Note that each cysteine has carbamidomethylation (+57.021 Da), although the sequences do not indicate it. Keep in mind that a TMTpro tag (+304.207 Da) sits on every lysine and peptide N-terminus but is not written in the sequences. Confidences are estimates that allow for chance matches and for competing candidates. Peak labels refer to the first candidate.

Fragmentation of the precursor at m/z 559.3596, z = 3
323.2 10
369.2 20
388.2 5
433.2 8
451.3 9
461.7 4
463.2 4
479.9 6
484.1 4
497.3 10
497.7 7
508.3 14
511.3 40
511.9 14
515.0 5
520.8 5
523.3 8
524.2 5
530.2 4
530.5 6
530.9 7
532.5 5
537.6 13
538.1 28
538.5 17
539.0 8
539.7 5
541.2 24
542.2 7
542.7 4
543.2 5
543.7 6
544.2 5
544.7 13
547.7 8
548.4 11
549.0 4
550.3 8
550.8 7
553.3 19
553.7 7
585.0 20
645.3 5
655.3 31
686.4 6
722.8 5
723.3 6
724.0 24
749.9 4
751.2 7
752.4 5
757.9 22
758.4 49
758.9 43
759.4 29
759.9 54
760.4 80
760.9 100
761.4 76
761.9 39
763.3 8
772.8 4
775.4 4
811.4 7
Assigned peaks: [(451.3, "y1"), (508.3, "y2"), (655.3, "y3"), (811.4, "y5"), (511.3, "b4^2"), (585.0, "b5^2"), (369.2, "b1^2 or y4-17^2"), (433.2, "b2^2 or y1-18")]
Peptide matches:
- KQGVFGK [90%]
Modified residues: only the fixed ones; Theoretical neutral mass: 1675.0603 Da; Mass error: -2.0 ppm; Backbone bonds with an ion: 4 of 6; Protein match: Echinoderm microtubule-associated protein-like 3 (EML3, Q32P44); Location: 449-455; Precursor neutral mass: 1675.057 Da; Order not shown by the fragments: K1-Q2, G3-V4

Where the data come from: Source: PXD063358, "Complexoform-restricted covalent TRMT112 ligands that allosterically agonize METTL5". The origin of the sample is Homo sapiens. Experimental condition: strain: Ramos; material: cells; extract: streptavidin enrichment of probe-labelled proteins (protein-directed ABPP); method: TMT multiplex, MS3, Orbitrap; multiplexed conditions: DMSO or competitors FWG-1A, FWG-1B, FWG-2A, FWG-2B (50 µM, 3 h) followed by alkyne probes FWG-3A, FWG-3B, FWG-4A, FWG-4B (10 µM, 1 h); fraction: 01. Proteolysis: trypsin. Fragmentation type: CID. Fragment m/z values are accurate only to about 0.5.